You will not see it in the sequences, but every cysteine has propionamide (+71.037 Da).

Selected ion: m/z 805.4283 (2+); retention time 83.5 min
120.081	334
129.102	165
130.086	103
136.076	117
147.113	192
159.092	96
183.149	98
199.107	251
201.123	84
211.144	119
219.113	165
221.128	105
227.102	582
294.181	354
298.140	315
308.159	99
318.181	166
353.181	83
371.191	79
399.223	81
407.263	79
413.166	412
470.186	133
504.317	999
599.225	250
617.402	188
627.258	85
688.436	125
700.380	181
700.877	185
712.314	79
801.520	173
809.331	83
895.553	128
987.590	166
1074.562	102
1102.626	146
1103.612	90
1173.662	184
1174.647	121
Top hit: [Gln->pyro-Glu]-QVPEADGELALPLFK
P(correct): 0.99
Formula: C75H116N16O23
Calculated mass: 1608.8399 Da
Precursor error: +1.3 ppm
Intensity explained: 77%
Bonds covered: 12 of 14
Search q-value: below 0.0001
Neutral mass: 1608.842 Da
Order not fixed by the main ion series: Q1-V2, G7-E8
Assigned peaks: 120.081 -> Imm-F | 129.102 -> y1-H2O | 130.086 -> y1-NH3 | 147.113 -> y1 | 183.149 -> int LP-CO | 199.107 -> int PE-CO | 211.144 -> int LP | 227.102 -> int PE | 294.181 -> y2 | 298.140 -> int PEA | 308.159 -> b3 | 371.191 -> int GELA | 407.263 -> y3 | 413.166 -> int PEAD | 470.186 -> int PEADG | 504.317 -> y4 | 617.402 -> y5 | 688.436 -> y6 | 700.380 -> y13++ | 700.877 -> y13++ isotope | 801.520 -> y7 | 809.331 -> b8 | 987.590 -> y9 | 1102.626 -> y10 | 1173.662 -> y11

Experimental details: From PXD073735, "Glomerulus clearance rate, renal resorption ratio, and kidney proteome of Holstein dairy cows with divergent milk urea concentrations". The specimen is from Bos taurus. Sample conditions: strain: German Holstein; material: kidney cortex and medulla; medium: total mixed ration, 15% crude protein. Proteolytic enzyme: trypsin. Spectrometer: Q Exactive HF.